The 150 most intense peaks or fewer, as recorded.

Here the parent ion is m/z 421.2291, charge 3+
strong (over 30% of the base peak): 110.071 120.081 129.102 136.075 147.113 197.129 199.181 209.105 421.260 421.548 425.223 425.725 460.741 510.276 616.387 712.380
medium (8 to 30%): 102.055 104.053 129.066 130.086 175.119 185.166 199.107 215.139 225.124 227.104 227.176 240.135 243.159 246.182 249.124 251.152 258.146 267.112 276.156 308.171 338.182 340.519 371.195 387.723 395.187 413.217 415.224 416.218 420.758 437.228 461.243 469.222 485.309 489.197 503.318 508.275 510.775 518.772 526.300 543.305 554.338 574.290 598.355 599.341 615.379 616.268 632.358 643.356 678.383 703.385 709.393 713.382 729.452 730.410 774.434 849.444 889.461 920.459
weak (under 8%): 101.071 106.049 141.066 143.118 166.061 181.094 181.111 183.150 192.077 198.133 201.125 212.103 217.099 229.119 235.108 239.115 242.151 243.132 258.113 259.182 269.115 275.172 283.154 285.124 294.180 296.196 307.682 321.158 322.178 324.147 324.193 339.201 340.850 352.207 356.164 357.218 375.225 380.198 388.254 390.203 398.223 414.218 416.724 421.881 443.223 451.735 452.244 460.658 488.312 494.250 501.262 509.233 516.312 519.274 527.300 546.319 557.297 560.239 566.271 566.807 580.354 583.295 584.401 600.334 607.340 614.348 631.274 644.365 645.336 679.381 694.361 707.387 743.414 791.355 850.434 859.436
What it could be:
* ELVAHWLHEK (99%)
Mods: none
Elemental formula: C59H88N16O15
Calculated mass: 1260.6615 Da
Precursor error: +3.1 ppm
Share of listed intensity explained: 41%
Cleavages seen: 8 of 9
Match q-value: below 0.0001
Protein: Putative two component, sigma54 specific, transcriptional regulator (Celly_0328, F0RHQ4)
Precursor neutral mass: 1260.665 Da
Order not shown by the fragments: E1-L2
Assignments:
102.055 a1
110.071 Imm-H
129.102 y1-H2O
130.086 y1-NH3
147.113 y1
215.139 a2
225.124 b2-H2O
243.132 b2
258.146 y2-H2O
276.156 y2
308.171 internal VAH
324.193 b3-H2O
340.519 y8³⁺
340.850 y8³⁺ 13C
413.217 y3
414.218 y3 13C
415.224 parent-H2O³⁺
416.218 y6-H2O²⁺
416.724 y6-H2O²⁺ 13C
425.223 y6²⁺
425.725 y6²⁺ 13C
437.228 internal HWL
451.735 y7-H2O²⁺
460.741 y7²⁺
461.243 y7²⁺ 13C
494.250 internal VAHW
510.276 y8²⁺
510.775 y8²⁺ 13C
526.300 y4
527.300 y4 13C
566.271 internal WLHE
574.290 internal HWLH
712.380 y5
713.382 y5 13C
849.444 y6

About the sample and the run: The study covers Cellulophaga lytica and Pseudosulfitobacter pseudonitzschiae. Recorded for this sample: material: cells from agar colonies; medium: RMAR agar (1.2% agar). The enzyme used for digestion was trypsin. Fragment spectra were generated by HCD and measured on Orbitrap Exploris 480.